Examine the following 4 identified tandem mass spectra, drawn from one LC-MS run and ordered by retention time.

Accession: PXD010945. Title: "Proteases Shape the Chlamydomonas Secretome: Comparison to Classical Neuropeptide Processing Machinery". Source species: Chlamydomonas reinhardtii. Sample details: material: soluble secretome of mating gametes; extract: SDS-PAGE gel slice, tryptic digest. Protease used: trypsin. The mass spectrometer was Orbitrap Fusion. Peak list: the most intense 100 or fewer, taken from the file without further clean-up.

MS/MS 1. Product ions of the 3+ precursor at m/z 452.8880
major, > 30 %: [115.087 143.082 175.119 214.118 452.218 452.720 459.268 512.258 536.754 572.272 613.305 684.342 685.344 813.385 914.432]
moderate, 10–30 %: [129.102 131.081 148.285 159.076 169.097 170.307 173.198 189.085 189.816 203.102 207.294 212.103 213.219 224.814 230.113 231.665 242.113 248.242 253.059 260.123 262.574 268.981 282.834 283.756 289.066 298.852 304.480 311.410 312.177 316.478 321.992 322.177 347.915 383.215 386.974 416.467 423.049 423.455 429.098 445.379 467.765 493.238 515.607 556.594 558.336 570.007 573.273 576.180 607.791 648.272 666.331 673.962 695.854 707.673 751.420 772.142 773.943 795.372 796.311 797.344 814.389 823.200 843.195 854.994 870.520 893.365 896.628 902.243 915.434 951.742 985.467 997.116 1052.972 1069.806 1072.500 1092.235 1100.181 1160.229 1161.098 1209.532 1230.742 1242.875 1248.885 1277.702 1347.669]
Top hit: AAAASATEATEAHR
Confidence: 0.99
PTMs: none
Bonds covered: 12 of 13
From protein: Uncharacterized protein (CHLRE_12g522800v5, A0A2K3D465)
Residues the ladder does not order: none
Identified fragments:
y_1 +R 175.12
y_2 +H 312.18
y_3 +A 383.22
y_4 +E 512.26
y_5 +T 613.31
y_6 +A 684.34
y_7 +E 813.39
y_8 +T 914.43
y_9 +A 985.47
y_9 2+ 493.24
y_10 +S 1072.50
y_10 2+ 536.75
y_11 2+ +A 572.27
y_12 2+ +A 607.79
b_2 +AA 143.08
b_3 +A 214.12
y_6-H2O 666.33
y_7-H2O 795.37
a_2 115.09
AAS-H2O internal 212.10
AAS internal 230.11
SAT-H2O internal 242.11
SAT internal 260.12
y_6 isotope 685.34
y_7 isotope 814.39
y_8 isotope 915.43

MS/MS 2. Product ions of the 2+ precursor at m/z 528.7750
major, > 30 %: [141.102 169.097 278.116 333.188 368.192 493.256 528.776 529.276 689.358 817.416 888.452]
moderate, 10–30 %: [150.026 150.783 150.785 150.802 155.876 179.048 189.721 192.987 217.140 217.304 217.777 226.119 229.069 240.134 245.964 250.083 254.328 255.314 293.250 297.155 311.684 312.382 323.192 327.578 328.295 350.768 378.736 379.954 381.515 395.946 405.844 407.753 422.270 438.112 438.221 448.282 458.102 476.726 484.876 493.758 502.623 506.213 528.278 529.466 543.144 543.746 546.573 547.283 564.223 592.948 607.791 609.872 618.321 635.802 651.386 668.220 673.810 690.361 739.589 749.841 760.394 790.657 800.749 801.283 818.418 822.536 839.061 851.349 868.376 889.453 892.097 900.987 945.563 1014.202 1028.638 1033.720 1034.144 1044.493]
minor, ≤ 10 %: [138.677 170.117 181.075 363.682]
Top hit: APAGAAAVDSAR
Confidence: 0.99
PTMs: none
Bonds covered: 8 of 11
From protein: 26S proteasome non-ATPase regulatory subunit 2 homolog (CHLRE_16g676197v5, A0A2K3CVU3)
Residues the ladder does not order: V8-D9, S10-R12
Identified fragments:
y_3 +SAR 333.19
y_5 +VD 547.28
y_6 +A 618.32
y_7 +A 689.36
y_8 +A 760.39
y_9 +G 817.42
y_10 +A 888.45
y_11 2+ +P 493.26
b_2 +AP 169.10
b_3 +A 240.13
b_4 +G 297.16
b_5 +A 368.19
a_2 141.10
parent 2+ 528.78
PAG internal 226.12
y_11 2+ isotope 493.76
parent 2+ isotope 529.28
y_7 isotope 690.36
y_9 isotope 818.42
y_10 isotope 889.45

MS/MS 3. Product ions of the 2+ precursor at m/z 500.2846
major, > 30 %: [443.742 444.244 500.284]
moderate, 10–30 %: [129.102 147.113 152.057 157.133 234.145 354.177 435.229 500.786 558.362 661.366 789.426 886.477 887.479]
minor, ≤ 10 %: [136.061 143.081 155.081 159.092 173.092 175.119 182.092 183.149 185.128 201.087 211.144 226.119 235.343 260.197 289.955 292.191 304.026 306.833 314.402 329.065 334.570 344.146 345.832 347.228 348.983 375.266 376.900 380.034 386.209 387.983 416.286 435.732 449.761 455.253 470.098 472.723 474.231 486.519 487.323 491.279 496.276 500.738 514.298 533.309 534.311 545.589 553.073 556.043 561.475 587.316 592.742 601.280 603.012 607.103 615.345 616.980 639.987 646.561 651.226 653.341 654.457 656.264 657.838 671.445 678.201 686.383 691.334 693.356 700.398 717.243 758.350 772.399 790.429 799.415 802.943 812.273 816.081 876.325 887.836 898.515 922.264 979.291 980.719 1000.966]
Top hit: IPQQWLSK
Confidence: 0.99
PTMs: none
Bonds covered: 7 of 7
Residues the ladder does not order: none
Identified fragments:
y_1 +K 147.11
y_2 +S 234.15
y_3 +L 347.23
y_4 +W 533.31
y_5 +Q 661.37
y_6 +Q 789.43
y_7 +P 886.48
y_7 2+ 443.74
b_2 +IP 211.14
b_5 +QQW 653.34
y_1-H2O 129.10
y_6-NH3 772.40
y_6-H2O 2+ 386.21
y_7-NH3 2+ 435.23
a_2 183.15
parent-H2O 2+ 491.28
parent 2+ 500.28
PQQ internal 354.18
imm. W 159.09
y_7-NH3 2+ isotope 435.73
y_7 2+ isotope 444.24
parent 2+ isotope 500.79
y_4 isotope 534.31
y_6 isotope 790.43
y_7 isotope 887.48

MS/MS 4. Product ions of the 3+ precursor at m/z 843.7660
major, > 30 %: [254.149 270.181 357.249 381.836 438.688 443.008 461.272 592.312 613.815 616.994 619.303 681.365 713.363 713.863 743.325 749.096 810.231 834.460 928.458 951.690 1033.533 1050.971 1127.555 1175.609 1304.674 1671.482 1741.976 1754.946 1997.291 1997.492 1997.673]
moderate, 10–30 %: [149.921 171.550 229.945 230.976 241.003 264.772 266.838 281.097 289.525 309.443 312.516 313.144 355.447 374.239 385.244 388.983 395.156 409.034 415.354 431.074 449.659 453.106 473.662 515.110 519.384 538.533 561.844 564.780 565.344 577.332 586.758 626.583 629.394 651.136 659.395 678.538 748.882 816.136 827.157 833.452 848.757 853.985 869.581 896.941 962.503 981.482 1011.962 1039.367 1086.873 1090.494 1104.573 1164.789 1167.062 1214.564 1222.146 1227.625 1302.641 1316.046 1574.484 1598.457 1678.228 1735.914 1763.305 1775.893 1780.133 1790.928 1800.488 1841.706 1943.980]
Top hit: LTGLPTDTEAQVQAAAEQLMSAGVK
Confidence: 0.90
PTMs: none
Bonds covered: 11 of 24
From protein: Ribokinase (CHLRE_10g424500v5, A0A2K3D9E8)
Residues the ladder does not order: L1-L4, P5-E9, A10-Q11, V12-Q13, Q18-L19, A22-K25
Identified fragments:
y_4 374.24
y_5 +S 461.27
y_6 +M 592.31
y_8 +QL 833.45
y_9 +E 962.50
y_10 +A 1033.53
y_11 +A 1104.57
y_12 +A 1175.61
b_4 385.24
b_9 928.46
b_11 +AQ 1127.56
b_3-H2O 254.15
b_10-H2O 981.48
a_4 357.25